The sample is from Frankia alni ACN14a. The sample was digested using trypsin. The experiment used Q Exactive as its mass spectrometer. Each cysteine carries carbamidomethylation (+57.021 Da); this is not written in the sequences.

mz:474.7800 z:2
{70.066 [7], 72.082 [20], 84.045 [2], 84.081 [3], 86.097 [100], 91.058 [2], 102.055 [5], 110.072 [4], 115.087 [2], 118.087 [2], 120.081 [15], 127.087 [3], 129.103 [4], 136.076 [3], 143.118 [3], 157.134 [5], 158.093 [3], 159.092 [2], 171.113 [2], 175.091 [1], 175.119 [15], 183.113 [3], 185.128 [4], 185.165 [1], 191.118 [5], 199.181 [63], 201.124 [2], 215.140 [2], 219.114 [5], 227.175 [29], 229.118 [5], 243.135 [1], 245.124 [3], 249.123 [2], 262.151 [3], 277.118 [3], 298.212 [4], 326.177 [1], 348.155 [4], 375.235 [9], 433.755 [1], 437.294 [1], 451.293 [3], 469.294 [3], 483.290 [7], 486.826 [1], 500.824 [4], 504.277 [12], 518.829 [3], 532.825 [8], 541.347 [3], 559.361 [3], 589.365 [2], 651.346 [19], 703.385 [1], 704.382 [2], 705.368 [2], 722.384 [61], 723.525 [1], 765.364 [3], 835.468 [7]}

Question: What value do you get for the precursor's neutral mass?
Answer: It comes to 947.545 Da, via (m/z − 1.00728) × 2.

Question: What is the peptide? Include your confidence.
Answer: LLAFEISR
Match probability: 0.99

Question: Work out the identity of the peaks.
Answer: {"imm L/I": 86.10, "a2": 199.18, "y6": 722.38, "b2": 227.18, "y5": 651.35, "imm F": 120.08, "y1": 175.12, "y4": 504.28, "y3": 375.24, "y7": 835.47, "int. LA-CO": 157.13, "imm E": 102.06, "int. AF-CO": 191.12, "int. AF": 219.11, "b3": 298.21, "int. AFE": 348.16, "int. LA": 185.13, "y2": 262.15, "y2-NH3": 245.12, "y1-NH3": 158.09, "int. IS-H2O": 183.11, "int. FE": 277.12, "imm E-H2O": 84.05, "int. FE-CO": 249.12, "int. IS": 201.12, "int. EI-CO": 215.14, "int. EI": 243.14, "y5^2": 326.18}